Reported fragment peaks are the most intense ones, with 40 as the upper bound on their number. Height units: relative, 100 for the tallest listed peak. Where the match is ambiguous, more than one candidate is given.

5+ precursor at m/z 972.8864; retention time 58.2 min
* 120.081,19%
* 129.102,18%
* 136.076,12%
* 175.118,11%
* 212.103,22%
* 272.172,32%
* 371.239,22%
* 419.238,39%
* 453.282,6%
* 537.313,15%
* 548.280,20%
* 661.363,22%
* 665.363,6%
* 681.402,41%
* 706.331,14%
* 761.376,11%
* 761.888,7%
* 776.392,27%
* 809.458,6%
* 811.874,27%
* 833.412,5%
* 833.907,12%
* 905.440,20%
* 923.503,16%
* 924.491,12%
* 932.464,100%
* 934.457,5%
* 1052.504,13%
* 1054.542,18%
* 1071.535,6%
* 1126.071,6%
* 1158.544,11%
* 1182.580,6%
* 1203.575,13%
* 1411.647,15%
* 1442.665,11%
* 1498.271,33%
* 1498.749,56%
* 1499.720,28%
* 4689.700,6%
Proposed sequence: NPN[+0.9840]YKGKWKPPMIDNPSYQGIWKPRKIPNPDFFEDLEPFR
How sure: unlikely, 25%
Not ruled out: NPNYKGKWKPPMIDN[+0.9840]PSYQGIWKPRKIPNPDFFEDLEPFR, unlikely, 25%; NPNYKGKWKPPMIDNPSYQGIWKPRKIPNPDFFEDLEPFR with an M+1 precursor, unlikely, 20%; NPNYKGKWKPPMIDNPSYQ[+0.9840]GIWKPRKIPNPDFFEDLEPFR, unlikely, 15%
Precursor neutral mass: 4859.396 Da
Matched peaks (top candidate):
| m/z | ion |
|---|---|
| 120.081 | imm. F |
| 136.076 | imm. Y |
| 175.118 | y1 |
| 212.103 | b2 |
| 419.238 | y3 |
| 453.282 | int KIPN |
| 548.280 | y4 |
| 661.363 | y5 |
| 706.331 | y11²⁺ |
| 776.392 | y6 |
| 811.874 | y13²⁺ |
| 905.440 | y7 |
| 932.464 | y15²⁺ |
| 1052.504 | y8 |
| 1411.647 | y11 |

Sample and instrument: Derived from Homo sapiens. Note that fragmentation was by HCD.